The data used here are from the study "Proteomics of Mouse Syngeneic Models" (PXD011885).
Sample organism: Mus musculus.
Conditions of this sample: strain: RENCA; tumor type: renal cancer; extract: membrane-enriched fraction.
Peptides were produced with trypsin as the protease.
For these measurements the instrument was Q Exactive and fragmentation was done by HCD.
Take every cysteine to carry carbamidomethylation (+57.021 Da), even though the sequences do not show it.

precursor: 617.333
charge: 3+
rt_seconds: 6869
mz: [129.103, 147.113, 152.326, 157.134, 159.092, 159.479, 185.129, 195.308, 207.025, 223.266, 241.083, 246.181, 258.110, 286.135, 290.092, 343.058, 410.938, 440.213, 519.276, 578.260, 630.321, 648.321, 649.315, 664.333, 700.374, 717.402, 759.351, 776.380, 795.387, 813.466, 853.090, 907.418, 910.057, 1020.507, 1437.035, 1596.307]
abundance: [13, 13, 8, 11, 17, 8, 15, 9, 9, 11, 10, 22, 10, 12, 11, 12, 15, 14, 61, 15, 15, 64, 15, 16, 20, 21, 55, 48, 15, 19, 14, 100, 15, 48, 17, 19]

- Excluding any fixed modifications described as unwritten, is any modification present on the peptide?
  The answer is no.

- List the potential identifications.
  LALFNSAILMQESGEVK
How sure: 99%
Alternatives: -

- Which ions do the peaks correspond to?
  - y1-H2O, 129.103
- y1, 147.113
- a2, 157.134
- b2, 185.129
- y2, 246.181
- internal QE, 258.110
- y5, 519.276
- y6, 648.321
- b7-NH3, 700.374
- b7, 717.402
- y7-NH3, 759.351
- y7, 776.380
- y8, 907.418
- y9, 1020.507

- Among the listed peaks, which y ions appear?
  y1, y2, y5, y6, y7, y8 and y9.

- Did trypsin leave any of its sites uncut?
  No, none.